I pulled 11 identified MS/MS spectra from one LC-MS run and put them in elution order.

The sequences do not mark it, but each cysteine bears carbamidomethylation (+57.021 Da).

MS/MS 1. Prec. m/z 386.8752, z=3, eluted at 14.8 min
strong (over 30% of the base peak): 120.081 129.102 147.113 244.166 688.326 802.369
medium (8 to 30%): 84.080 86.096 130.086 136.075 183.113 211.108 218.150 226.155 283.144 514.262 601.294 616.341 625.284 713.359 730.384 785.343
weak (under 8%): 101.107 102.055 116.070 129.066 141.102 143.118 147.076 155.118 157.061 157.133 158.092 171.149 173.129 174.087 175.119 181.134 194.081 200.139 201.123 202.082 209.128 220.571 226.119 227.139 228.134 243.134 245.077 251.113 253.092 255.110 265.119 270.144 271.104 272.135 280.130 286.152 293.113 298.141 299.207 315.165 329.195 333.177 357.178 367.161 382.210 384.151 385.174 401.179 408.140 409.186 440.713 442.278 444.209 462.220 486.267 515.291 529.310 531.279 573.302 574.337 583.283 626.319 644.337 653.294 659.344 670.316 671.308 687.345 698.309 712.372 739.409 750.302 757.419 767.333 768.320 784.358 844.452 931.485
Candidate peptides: {"LNSSLERDPK": "confident"}
PTMs: none; Chemical formula: C48H83N15O18; Calculated monoisotopic mass: 1157.6041 Da; Share of listed intensity explained: 41%; Cleavages seen: 5 of 9; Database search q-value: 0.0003
Assignments: imm K-NH3 84.080; imm L/I 86.096; imm K 101.107; imm E 102.055; y1-H2O 129.102; y1-NH3 130.086; y1 147.113; a2 200.139; b2-NH3 211.108; y2-H2O 226.155; y2-NH3 227.139; b2 228.134; y2 244.166; b3-NH3 298.141; b3 315.165; b4-NH3 385.174; ERD internal 401.179; SLER internal 486.267; y9-H2O^2+ 514.262; b6-H2O 626.319; y6-H2O 739.409; y6 757.419; y7 844.452; y8 931.485

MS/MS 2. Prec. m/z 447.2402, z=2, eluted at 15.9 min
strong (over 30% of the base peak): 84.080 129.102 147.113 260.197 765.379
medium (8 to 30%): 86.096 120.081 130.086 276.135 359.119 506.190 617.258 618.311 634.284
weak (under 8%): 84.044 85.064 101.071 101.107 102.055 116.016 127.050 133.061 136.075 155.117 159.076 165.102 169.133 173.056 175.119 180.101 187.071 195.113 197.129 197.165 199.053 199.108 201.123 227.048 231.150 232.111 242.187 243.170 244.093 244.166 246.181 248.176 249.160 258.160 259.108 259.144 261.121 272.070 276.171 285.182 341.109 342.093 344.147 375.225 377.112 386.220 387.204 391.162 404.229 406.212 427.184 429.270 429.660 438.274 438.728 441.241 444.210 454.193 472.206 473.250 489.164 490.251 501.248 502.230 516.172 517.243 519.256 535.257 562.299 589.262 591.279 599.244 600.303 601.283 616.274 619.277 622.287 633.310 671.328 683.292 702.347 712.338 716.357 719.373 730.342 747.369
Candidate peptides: {"KFQDDLK": "confident"}
PTMs: none; Chemical formula: C40H64N10O13; Calculated monoisotopic mass: 892.4654 Da; Share of listed intensity explained: 82%; Cleavages seen: 6 of 6; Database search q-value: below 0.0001
Assignments: imm Q-NH3 84.044; imm K-NH3 84.080; imm L/I 86.096; imm Q 101.071; a1 101.107; imm F 120.081; y1-H2O 129.102; y1-NH3 130.086; y1 147.113; y2-H2O 242.187; y2-NH3 243.170; QD internal 244.093; a2 248.176; b2-H2O 258.160; b2-NH3 259.144; y2 260.197; FQ internal 276.135; b2 276.171; DDL internal 344.147; QDD internal 359.119; y3 375.225; b3-H2O 386.220; b3-NH3 387.204; FQD internal 391.162; b3 404.229; parent-NH3^2+ 438.728; QDDL internal 472.206; y4 490.251; b4-H2O 501.248; b4-NH3 502.230; FQDD internal 506.190; b4 519.256; y5-H2O 600.303; y5-NH3 601.283; b5-H2O 616.274; b5-NH3 617.258; y5 618.311; b5 634.284; a6 719.373; b6-NH3 730.342; b6 747.369; y6 765.379

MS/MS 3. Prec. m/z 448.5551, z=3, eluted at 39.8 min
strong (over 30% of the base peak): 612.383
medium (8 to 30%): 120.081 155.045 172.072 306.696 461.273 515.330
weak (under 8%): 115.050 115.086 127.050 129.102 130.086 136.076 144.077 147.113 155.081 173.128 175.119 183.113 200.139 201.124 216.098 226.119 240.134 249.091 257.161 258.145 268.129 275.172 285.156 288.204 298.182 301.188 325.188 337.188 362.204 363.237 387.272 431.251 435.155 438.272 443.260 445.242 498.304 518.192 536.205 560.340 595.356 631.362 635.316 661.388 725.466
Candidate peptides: {"M(ox)TADTFTVVSQK": "confident"}
PTMs: oxidation on M1; Chemical formula: C57H94N14O21S; Calculated monoisotopic mass: 1342.6439 Da; Share of listed intensity explained: 19%; Cleavages seen: 9 of 11; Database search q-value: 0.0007
Assignments: imm F 120.081; y1-H2O 129.102; y1-NH3 130.086; y1 147.113; b2 249.091; y2-H2O 257.161; y2-NH3 258.145; y2 275.172; y3 362.204; b4 435.155; y4-H2O 443.260; y4 461.273; b5-H2O 518.192; b5 536.205; y5 560.340; y6 661.388
Likely interfering peptide: GNLPQVIR, 2+, precursor 448.77. Ions: b2 172.072; y1 175.119; b3 285.156; y2 288.204; y3 387.272; y4 515.330; y5 612.383; y6 725.466

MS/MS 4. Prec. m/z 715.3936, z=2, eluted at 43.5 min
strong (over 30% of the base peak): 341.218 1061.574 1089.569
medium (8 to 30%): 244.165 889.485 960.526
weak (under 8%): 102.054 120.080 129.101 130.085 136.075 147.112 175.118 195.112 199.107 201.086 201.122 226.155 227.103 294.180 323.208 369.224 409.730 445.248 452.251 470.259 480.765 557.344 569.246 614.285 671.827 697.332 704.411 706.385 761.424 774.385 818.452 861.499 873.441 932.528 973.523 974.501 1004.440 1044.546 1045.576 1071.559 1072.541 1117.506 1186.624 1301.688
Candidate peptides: {"RLTSVFGGAAEPPK": "confident"}
PTMs: none; Chemical formula: C64H104N18O19; Calculated monoisotopic mass: 1428.7725 Da; Share of listed intensity explained: 92%; Cleavages seen: 9 of 13; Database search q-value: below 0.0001
Assignments: imm E 102.054; imm F 120.080; y1-H2O 129.101; y1-NH3 130.085; y1 147.112; PP internal 195.112; EP-CO internal 199.107; AE internal 201.086; y2-H2O 226.155; EP internal 227.103; y2 244.165; y3-H2O 323.208; y3 341.218; b8^2+ 409.730; b9^2+ 445.248; y4-H2O 452.251; y4 470.259; b10^2+ 480.765; b5 557.344; b6 704.411; parent-H2O^2+ 706.385; b7 761.424; b8 818.452; a9 861.499; y9 873.441; b9 889.485; a10 932.528; b10 960.526; a11 1061.574; b11-H2O 1071.559; b11-NH3 1072.541; b11 1089.569; b12 1186.624

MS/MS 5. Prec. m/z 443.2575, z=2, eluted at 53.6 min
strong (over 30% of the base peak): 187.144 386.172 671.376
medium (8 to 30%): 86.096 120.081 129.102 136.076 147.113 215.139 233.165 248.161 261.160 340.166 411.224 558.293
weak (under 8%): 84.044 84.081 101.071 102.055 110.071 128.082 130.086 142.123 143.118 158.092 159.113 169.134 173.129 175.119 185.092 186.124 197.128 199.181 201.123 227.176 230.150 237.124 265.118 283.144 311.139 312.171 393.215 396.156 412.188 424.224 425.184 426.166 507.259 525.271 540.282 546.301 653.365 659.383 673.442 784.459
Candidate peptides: {"TILFYTK": "confident"}
PTMs: none; Chemical formula: C44H68N8O11; Calculated monoisotopic mass: 884.5008 Da; Share of listed intensity explained: 76%; Cleavages seen: 6 of 6; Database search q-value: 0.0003
Assignments: imm K-NH3 84.081; imm L/I 86.096; imm F 120.081; y1-H2O 129.102; y1-NH3 130.086; imm Y 136.076; y1 147.113; a2 187.144; b2-H2O 197.128; IL-CO internal 199.181; b2 215.139; IL internal 227.176; y2-H2O 230.150; LF-CO internal 233.165; YT-CO internal 237.124; y2 248.161; LF internal 261.160; YT internal 265.118; FY-CO internal 283.144; FY internal 311.139; y3-H2O 393.215; y3 411.224; FYT internal 412.188; LFY internal 424.224; LFYT internal 525.271; y4-H2O 540.282; y4 558.293; y5-H2O 653.365; y5 671.376; y6 784.459

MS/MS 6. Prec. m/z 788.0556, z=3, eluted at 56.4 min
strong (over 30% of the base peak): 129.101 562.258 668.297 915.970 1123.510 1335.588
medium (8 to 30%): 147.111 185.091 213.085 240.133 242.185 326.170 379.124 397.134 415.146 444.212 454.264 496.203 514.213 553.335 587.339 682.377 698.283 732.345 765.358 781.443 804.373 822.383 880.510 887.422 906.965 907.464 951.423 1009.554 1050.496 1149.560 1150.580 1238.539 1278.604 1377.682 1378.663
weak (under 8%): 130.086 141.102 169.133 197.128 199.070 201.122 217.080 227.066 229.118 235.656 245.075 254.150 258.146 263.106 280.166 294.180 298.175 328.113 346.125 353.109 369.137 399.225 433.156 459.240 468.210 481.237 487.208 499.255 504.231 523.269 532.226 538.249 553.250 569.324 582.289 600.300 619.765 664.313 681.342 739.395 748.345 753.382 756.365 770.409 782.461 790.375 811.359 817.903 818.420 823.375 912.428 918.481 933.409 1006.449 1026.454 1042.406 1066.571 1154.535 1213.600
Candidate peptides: {"EDTSVPVEKVEVVEGTTGTEEK": "confident"}
PTMs: none; Chemical formula: C99H164N24O42; Calculated monoisotopic mass: 2361.1435 Da; Share of listed intensity explained: 39%; Cleavages seen: 15 of 21; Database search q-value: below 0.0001
Assignments: y1-H2O 129.101; y1-NH3 130.086; y1 147.111; a2 217.080; b2-H2O 227.066; b2 245.075; y2-H2O 258.146; PVE internal 326.170; b3-H2O 328.113; b3 346.125; b4-H2O 415.146; b4 433.156; PVEK internal 454.264; a5 504.231; b5-H2O 514.213; b5 532.226; PVEKV internal 553.335; y6 664.313; PVEKVE internal 682.377; y7-NH3 748.345; y14^2+ 753.382; y7 765.358; y8-H2O 804.373; y15^2+ 817.903; y8 822.383; y17-H2O^2+ 906.965; y17-NH3^2+ 907.464; y17^2+ 915.970; y9-H2O 933.409; y9 951.423; y10 1050.496; y11 1149.560; b11 1213.600; y12 1278.604; y13 1377.682

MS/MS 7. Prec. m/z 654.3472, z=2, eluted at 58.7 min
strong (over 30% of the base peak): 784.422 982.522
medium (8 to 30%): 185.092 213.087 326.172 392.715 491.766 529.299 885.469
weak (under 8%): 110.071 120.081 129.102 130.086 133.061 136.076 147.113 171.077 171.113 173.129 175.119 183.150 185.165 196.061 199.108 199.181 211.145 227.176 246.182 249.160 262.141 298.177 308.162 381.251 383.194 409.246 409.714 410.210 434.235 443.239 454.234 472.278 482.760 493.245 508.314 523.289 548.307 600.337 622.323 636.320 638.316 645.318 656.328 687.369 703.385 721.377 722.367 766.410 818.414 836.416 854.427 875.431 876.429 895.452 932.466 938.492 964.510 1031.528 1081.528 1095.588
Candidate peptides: {"DPIPTPSAGPLDK": "confident"}
PTMs: none; Chemical formula: C58H94N14O20; Calculated monoisotopic mass: 1306.6769 Da; Share of listed intensity explained: 81%; Cleavages seen: 10 of 12; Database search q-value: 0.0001
Assignments: y1-H2O 129.102; y1-NH3 130.086; y1 147.113; PT-CO internal 171.113; PI-CO internal 183.150; a2 185.092; PT internal 199.108; PI internal 211.145; b2 213.087; y2 262.141; a3 298.177; b3-H2O 308.162; b3 326.172; PTPS internal 383.194; y8^2+ 392.715; PIPT internal 409.246; y9-H2O^2+ 434.235; y9^2+ 443.239; PTPSA internal 454.234; y4 472.278; y10-H2O^2+ 482.760; y10^2+ 491.766; PSAGPL internal 523.289; y5 529.299; y11^2+ 548.307; y6 600.337; y7 687.369; y8-H2O 766.410; y8 784.422; b9 836.416; y9 885.469; y10-H2O 964.510; y10 982.522

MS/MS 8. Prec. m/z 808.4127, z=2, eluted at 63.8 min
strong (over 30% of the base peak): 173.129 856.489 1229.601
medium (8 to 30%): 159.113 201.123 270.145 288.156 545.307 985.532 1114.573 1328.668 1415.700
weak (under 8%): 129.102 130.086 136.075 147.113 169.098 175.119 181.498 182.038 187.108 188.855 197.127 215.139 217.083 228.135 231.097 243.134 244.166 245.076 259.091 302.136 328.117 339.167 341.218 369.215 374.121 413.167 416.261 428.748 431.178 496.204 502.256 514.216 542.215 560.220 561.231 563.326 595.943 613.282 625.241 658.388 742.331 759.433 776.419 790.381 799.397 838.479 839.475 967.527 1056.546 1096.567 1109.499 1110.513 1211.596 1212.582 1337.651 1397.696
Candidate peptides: {"TVSVDEEPTIEQLR": "confident"}
PTMs: none; Chemical formula: C68H114N18O27; Calculated monoisotopic mass: 1614.8101 Da; Share of listed intensity explained: 84%; Cleavages seen: 11 of 13; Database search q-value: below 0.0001
Assignments: VS-CO internal 159.113; VS-H2O internal 169.098; a2 173.129; y1 175.119; VS internal 187.108; TI-H2O internal 197.127; b2 201.123; TI internal 215.139; DE-CO internal 217.083; EE-CO internal 231.097; IE internal 243.134; DE internal 245.076; EE internal 259.091; b3-H2O 270.145; b3 288.156; SVD internal 302.136; b4-H2O 369.215; DEE internal 374.121; y3 416.261; y7^2+ 428.748; SVDE internal 431.178; b5 502.256; y4 545.307; b6-H2O 613.282; y5 658.388; b7-H2O 742.331; y6 759.433; y7-H2O 838.479; y7 856.489; y8-H2O 967.527; y8 985.532; y9-H2O 1096.567; y9 1114.573; y10-H2O 1211.596; y10-NH3 1212.582; y10 1229.601; y11 1328.668; y12-H2O 1397.696; y12 1415.700

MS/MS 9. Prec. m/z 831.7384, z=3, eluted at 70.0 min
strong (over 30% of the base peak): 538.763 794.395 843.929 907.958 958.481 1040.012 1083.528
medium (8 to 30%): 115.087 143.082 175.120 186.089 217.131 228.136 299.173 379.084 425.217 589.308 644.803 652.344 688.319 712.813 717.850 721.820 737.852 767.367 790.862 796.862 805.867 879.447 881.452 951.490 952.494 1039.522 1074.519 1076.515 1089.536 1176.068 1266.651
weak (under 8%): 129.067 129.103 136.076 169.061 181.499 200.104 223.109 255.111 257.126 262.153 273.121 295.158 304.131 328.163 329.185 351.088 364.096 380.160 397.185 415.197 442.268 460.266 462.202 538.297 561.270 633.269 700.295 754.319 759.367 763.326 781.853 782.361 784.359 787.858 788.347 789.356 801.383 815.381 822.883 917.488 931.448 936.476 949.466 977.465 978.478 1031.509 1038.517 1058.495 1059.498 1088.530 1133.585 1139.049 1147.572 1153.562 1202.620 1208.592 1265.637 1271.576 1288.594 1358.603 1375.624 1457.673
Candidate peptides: {"AAGQSYTGAVLVSPDGAFPDERER": "confident"}
PTMs: none; Chemical formula: C107H165N31O38; Calculated monoisotopic mass: 2492.1932 Da; Share of listed intensity explained: 66%; Cleavages seen: 17 of 23; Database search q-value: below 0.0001
Assignments: a2 115.087; AG internal 129.067; imm Y 136.076; b2 143.082; y1 175.120; GQ internal 186.089; b3 200.104; GAV internal 228.136; GQS-H2O internal 255.111; AGQ internal 257.126; GQS internal 273.121; y4^2+ 295.158; b4 328.163; TGAV internal 329.185; b5-H2O 397.185; b5 415.197; y3 460.266; y9^2+ 538.763; y4 589.308; y11^2+ 644.803; y12^2+ 688.319; y13^2+ 737.852; y6-NH3 784.359; b9-H2O 789.356; y14^2+ 794.395; y6 801.383; y15^2+ 843.929; y16^2+ 879.447; y17^2+ 907.958; y18-H2O^2+ 949.466; y18^2+ 958.481; y19-NH3^2+ 1031.509; y19^2+ 1040.012; y9-H2O 1058.495; y9-NH3 1059.498; y20-H2O^2+ 1074.519; y9 1076.515; y20^2+ 1083.528; y21-NH3^2+ 1139.049; y21^2+ 1147.572; y22^2+ 1176.068; y11-NH3 1271.576; y11 1288.594; y12-NH3 1358.603; y12 1375.624

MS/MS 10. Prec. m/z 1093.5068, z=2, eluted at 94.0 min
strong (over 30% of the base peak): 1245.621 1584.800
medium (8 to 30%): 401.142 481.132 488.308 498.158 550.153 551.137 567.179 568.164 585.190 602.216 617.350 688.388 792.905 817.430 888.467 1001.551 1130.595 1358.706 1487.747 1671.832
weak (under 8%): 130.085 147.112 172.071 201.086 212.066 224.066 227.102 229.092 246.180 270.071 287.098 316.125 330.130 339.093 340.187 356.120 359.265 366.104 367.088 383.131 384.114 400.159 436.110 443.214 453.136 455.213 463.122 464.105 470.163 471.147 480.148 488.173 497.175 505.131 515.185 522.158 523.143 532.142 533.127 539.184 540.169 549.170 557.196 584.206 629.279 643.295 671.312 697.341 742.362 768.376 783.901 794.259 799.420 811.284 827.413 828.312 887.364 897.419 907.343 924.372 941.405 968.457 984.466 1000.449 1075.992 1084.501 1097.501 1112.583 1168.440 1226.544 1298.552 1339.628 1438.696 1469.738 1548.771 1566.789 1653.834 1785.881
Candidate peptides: {"NGDNNSPELDELAEAEELVK": "confident"}
PTMs: none; Chemical formula: C90H144N24O39; Calculated monoisotopic mass: 2185.0023 Da; Share of listed intensity explained: 71%; Cleavages seen: 18 of 19; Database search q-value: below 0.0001
Assignments: y1-NH3 130.085; y1 147.112; b2 172.071; AE internal 201.086; PE internal 227.102; NN internal 229.092; y2 246.180; b3-NH3 270.071; b3 287.098; NNS internal 316.125; EAE internal 330.130; PEL internal 340.187; y3 359.265; b4-H2O 383.131; b4-NH3 384.114; b4 401.142; ELAE internal 443.214; PELD internal 455.213; y4 488.308; b5-H2O 497.175; b5-NH3 498.158; b5 515.185; b6-H2O 584.206; b6-NH3 585.190; b6 602.216; y5 617.350; y6 688.388; PELDEL internal 697.341; y14-H2O^2+ 783.901; y14^2+ 792.905; y7-H2O 799.420; b8-NH3 811.284; y7 817.430; y15-H2O^2+ 827.413; b8 828.312; y8 888.467; b9-NH3 924.372; y9 1001.551; parent-H2O^2+ 1084.501; y10-H2O 1112.583; y10 1130.595; b11-NH3 1168.440; y11 1245.621; b12 1298.552; y12 1358.706; y13-H2O 1469.738; y13 1487.747; y14-H2O 1566.789; y14 1584.800; y15-H2O 1653.834; y15 1671.832; y16 1785.881

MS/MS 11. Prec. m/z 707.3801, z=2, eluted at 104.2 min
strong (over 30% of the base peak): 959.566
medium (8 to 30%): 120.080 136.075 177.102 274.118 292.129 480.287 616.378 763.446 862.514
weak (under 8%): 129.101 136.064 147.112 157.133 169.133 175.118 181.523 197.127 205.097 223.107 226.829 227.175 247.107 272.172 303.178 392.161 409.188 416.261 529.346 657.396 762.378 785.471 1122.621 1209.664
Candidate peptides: {"GFSYPVFSLLGAR": "confident"}
PTMs: none; Chemical formula: C68H100N16O17; Calculated monoisotopic mass: 1412.7452 Da; Share of listed intensity explained: 89%; Cleavages seen: 10 of 12; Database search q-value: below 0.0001
Assignments: imm F 120.080; imm Y 136.075; PV-CO internal 169.133; y1 175.118; a2 177.102; PV internal 197.127; b2 205.097; LL internal 227.175; b3-H2O 274.118; b3 292.129; y3 303.178; y4 416.261; y9^2+ 480.287; y5 529.346; y6 616.378; PVFSLL internal 657.396; y7 763.446; y8 862.514; y9 959.566; y10 1122.621; y11 1209.664

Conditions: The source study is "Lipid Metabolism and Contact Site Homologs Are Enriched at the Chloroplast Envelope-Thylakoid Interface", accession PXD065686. Material from Lathyrus oleraceus was analysed. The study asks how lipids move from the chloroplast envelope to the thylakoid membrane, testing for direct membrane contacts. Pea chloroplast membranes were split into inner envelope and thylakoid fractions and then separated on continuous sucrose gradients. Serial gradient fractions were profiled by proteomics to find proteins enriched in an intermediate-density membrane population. Recorded for this sample: material: chloroplast membrane fraction; extract: sucrose gradient membrane fraction, in-gel tryptic digest. Cleaved with trypsin. Mass spectrometer used: Orbitrap Eclipse.